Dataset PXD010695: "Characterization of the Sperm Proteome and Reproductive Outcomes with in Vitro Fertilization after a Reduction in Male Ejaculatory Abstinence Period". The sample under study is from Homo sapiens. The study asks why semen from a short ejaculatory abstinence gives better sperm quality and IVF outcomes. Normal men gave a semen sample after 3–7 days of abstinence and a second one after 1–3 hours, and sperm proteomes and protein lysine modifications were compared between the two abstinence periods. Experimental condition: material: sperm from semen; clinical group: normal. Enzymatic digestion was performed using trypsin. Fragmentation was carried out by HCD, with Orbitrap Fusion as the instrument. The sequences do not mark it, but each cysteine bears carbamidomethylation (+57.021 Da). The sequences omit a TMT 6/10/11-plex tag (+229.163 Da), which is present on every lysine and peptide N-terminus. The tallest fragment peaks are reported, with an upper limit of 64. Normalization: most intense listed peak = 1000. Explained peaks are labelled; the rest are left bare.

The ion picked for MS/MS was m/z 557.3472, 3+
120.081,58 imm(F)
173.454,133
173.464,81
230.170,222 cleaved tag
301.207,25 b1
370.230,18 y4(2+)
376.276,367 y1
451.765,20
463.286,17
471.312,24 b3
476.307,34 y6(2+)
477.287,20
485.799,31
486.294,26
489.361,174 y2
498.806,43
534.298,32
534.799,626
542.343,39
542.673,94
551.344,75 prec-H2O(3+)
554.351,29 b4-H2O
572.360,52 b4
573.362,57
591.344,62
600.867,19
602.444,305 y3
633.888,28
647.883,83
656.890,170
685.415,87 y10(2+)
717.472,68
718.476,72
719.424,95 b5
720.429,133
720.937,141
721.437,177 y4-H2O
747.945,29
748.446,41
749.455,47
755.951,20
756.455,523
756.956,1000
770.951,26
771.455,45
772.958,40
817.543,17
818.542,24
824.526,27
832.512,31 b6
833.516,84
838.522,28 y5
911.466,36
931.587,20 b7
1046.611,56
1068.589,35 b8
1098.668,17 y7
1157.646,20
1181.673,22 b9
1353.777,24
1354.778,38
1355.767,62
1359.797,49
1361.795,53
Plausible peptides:
* AGLTFLVDLIK, carrying a sodium ion in place of a proton (+21.982 Da) at an undetermined site, 90%
Protein: Maltose/maltodextrin-binding periplasmic protein (malE, P0AEX9)
Position in protein: 216-226
Organism: Escherichia coli
Precursor neutral mass: 1669.020 Da